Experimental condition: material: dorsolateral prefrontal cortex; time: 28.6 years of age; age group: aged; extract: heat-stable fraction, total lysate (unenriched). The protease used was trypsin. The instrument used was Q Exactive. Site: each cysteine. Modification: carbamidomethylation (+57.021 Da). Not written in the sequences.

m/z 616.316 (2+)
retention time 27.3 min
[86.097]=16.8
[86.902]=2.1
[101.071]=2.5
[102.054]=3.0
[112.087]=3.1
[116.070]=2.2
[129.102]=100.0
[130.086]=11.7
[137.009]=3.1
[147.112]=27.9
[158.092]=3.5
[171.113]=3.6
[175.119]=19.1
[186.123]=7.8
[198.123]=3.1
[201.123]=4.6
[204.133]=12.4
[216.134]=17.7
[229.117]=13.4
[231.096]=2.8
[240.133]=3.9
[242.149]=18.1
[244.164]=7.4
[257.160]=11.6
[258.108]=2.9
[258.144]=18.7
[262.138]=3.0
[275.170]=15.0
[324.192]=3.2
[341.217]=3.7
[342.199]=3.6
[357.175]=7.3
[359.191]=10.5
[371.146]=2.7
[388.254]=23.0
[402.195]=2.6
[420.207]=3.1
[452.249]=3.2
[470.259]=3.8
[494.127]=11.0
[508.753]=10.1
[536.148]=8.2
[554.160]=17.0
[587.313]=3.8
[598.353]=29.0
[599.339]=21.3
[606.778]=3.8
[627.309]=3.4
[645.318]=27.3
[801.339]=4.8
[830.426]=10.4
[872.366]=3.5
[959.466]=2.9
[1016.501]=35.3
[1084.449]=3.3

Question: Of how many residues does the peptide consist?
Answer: 12 residues in total.

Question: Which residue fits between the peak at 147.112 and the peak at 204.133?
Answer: The peaks are 57.021 apart, matching glycine (G) with residue mass 57.021.

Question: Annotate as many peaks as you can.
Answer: 147.112 y1 | 204.133 y2 | 420.207 y4 | 645.318 y6 | 830.426 y8 | 959.466 y9 | 1016.501 y10 | 508.753 y10^2 | 216.134 b2 | 402.195 b4 | 587.313 b6 | 129.102 y1-H2O | 130.086 y1-NH3 | 186.123 y2-H2O | 627.309 y6-H2O | 198.123 b2-H2O | 101.071 Imm-Q | 102.054 Imm-E

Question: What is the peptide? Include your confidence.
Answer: SKGEGKPQSEGK
Chance of being right: 0.99

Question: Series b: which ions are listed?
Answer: b2, b4 and b6.